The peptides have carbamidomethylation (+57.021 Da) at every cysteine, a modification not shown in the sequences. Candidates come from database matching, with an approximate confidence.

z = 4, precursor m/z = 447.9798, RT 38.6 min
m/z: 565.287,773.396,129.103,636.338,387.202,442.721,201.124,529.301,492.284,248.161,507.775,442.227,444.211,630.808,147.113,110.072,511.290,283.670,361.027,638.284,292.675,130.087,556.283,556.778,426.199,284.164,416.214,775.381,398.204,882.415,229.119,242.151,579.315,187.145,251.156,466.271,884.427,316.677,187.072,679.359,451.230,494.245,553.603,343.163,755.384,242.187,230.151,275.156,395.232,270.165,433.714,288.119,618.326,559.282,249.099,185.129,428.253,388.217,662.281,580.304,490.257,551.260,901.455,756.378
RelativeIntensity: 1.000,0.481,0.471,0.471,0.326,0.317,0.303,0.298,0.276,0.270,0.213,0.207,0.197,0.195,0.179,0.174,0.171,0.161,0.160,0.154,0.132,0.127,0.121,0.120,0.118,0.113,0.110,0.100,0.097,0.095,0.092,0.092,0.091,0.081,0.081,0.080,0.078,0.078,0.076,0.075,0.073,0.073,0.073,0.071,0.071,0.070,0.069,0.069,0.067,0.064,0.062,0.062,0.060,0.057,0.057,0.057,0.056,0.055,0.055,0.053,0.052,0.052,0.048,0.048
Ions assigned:
y1 +K: 147.113
y2 +T: 248.161
y3 +F: 395.232
y4 +P: 492.284
y5 +S: 579.315
y6 +G: 636.338
y7 +H: 773.396
y7(2+): 387.202
y8 +Q: 901.455
y8(2+): 451.230
y9(2+) +L: 507.775
y10(2+) +D: 565.287
y11(2+) +M: 630.808
y15(3+): 559.282
b2 +LK: 242.187
b4 +GE: 428.253
b5 +T: 529.301
y1-H2O: 129.103
y1-NH3: 130.087
y2-H2O: 230.151
y6-H2O: 618.326
y7-H2O: 755.384
y8-NH3: 884.427
y8-H2O(2+): 442.227
y8-NH3(2+): 442.721
y10-H2O(2+): 556.283
y10-NH3(2+): 556.778
b5-H2O: 511.290
internal GE: 187.072
internal DL-CO: 201.124
internal DL: 229.119
internal LQ: 242.151
internal GET: 288.119
internal KGET: 416.214
imm H: 110.072
Best hit: LKGETMDLQHGSPFTK
ID confidence: 0.99
Modifications: none; Precursor mass error: +1.4 ppm; Cleavages seen: 14 of 15; Source protein: L-lactate dehydrogenase A-like 6B (LDHAL6B, Q9BYZ2); Location: 107-122; Protein's organism: Homo sapiens; Measured neutral mass: 1787.890 Da

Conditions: Species: Homo sapiens. Enzymatic digestion was performed using trypsin. Fragmentation was carried out by HCD.